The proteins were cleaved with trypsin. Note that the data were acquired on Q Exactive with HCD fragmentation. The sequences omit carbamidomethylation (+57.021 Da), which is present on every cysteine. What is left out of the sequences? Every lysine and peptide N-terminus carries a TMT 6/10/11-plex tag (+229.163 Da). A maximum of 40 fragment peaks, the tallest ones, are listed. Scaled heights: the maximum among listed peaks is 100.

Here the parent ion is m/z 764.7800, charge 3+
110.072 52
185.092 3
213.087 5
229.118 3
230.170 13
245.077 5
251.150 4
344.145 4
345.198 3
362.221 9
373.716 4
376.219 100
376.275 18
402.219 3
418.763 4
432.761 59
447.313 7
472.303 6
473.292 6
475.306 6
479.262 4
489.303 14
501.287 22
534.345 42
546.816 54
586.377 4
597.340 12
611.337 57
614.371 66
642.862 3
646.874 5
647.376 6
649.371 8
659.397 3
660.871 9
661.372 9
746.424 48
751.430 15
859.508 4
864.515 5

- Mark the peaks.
  376.219 is b5^2 | 614.371 is b4 | 432.761 is b6^2 | 611.337 is b9^2 | 546.816 is b8^2 | 110.072 is imm. H | 746.424 is y5 | 534.345 is y3 | 501.287 is b3 | 376.275 is y1 | 751.430 is b5 | 489.303 is b7^2 | 230.170 is tag ion | 597.340 is b4-NH3 | 661.372 is b10^2 iso1 | 660.871 is b10^2 | 649.371 is y4 | 447.313 is y2 | 473.292 is a3 | 213.087 is internal PD | 245.077 is internal DE | 864.515 is b6 | 251.150 is internal IH | 586.377 is a4 | 859.508 is y6 | 344.145 is internal DEV | 373.716 is y5^2 | 479.262 is internal HLID | 185.092 is internal PD-CO | 345.198 is b1 | 229.118 is internal ID | 402.219 is b2

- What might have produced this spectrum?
  N[+0.9840]GVIHLIDEVLIPDSAK
Probability: 99%

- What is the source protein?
  Periostin (Postn, Q62009), residues 357 to 373.

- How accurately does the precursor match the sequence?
  Calculation gives m/z 764.7787, hence an error of +1.7 ppm.

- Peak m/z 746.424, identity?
  The m/z 746.424 peak is y5, meaning the last 5 residues (PDSAK), charge 1+.

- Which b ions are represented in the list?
  b1, b2, b3, b4, b5, b6, b7, b8, b9 and b10.